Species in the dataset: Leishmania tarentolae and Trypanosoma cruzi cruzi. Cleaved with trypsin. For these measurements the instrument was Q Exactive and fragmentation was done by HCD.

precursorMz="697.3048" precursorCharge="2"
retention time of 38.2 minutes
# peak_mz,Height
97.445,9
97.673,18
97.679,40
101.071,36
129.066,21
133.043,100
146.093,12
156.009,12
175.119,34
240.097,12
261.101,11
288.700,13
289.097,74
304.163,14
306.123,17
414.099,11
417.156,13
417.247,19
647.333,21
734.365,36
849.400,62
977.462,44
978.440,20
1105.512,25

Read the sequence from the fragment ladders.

The precursor sits at m/z 697.3048 with charge 2+, so the neutral mass is 1392.595 Da.

y ladder (C-terminus first), start = water + proton (19.018):
y1 175.119: +156.101 = R
y2 304.163: +129.044 = E
y3 417.247: +113.084 = L/I
y5 647.333: +230.086 = possibly E + T
y6 734.365: +87.032 = S
y7 849.400: +115.035 = D
y8 977.462: +128.062 = Q
y9 1105.512: +128.050 = Q
Spacing between the final y ion and MH+: 288.09 = possibly C(+57.02) + Q

b ions read from the N-terminal end; the starting point is a proton (1.007):
b? 129.066: +128.059 = possibly Q, or A + G
b? 289.097: +160.031 = C(+57.02)
b? 417.156: +128.059 = Q

Sequence with mass gaps: <128.059>C[Carbamidomethyl]QQDS<230.086>LER. L stands for leucine or isoleucine, which have the same mass.

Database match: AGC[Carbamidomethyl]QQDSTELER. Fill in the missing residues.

128.059 = AG (calculated 128.059)
230.086 = TE (calculated 230.090)
Whole peptide: calculated 1392.594 Da, measured 1392.595.

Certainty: very strong, 99%
Explained peaks: {"175.119": "y1", "304.163": "y2", "417.247": "y3", "647.333": "y5", "734.365": "y6", "849.400": "y7", "977.462": "y8", "1105.512": "y9", "129.066": "b2", "289.097": "b3", "417.156": "b4", "101.071": "a2", "261.101": "a3", "133.043": "C(cam) immonium"}